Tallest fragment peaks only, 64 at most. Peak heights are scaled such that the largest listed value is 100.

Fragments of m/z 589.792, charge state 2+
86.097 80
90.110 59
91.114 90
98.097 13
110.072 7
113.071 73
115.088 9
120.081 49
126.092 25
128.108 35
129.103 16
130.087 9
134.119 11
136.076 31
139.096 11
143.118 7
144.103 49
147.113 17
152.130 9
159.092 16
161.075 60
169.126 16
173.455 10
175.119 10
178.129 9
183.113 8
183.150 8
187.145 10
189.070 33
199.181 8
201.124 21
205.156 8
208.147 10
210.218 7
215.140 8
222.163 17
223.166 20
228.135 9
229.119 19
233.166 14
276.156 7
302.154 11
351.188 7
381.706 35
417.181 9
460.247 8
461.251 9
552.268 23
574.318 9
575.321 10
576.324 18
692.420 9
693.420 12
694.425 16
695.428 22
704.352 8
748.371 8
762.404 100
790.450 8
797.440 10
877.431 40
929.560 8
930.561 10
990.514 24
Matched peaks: {"86.097": "imm L/I", "120.081": "imm F", "129.103": "y1-H2O", "130.087": "y1-NH3", "147.113": "y1", "161.075": "a2", "189.070": "b2", "276.156": "y2", "302.154": "b3", "381.706": "y6^2+", "417.181": "b4", "552.268": "y4", "762.404": "y6", "877.431": "y7", "990.514": "y8"}
Best hit: GMLDPIFEEK, probability 99%
Elemental formula: C53H83N11O17S
Theoretical neutral mass: 1177.5689 Da
Explained intensity: 38%
Bond coverage: 6 of 9
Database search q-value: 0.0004
Observed mass: 1177.569 Da
Order not fixed by the main ion series: G1-M2, P5-I6, F7-E8

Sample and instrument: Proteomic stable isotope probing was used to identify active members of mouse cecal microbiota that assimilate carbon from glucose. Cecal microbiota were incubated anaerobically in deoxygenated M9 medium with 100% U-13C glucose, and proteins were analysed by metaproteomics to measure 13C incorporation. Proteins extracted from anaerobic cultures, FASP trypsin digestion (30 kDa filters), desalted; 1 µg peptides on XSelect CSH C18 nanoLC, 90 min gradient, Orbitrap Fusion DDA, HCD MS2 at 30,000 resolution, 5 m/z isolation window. The sample: organism: mouse cecal microbiota; treatment: 100% U-13C glucose labelling; medium: deoxygenated M9 medium with 0.3 g/L sodium thioglycolate; setting: anaerobic incubation. The peptides come from proteins digested with trypsin. Peptides were fragmented with HCD and the spectra were recorded on Orbitrap Fusion Lumos.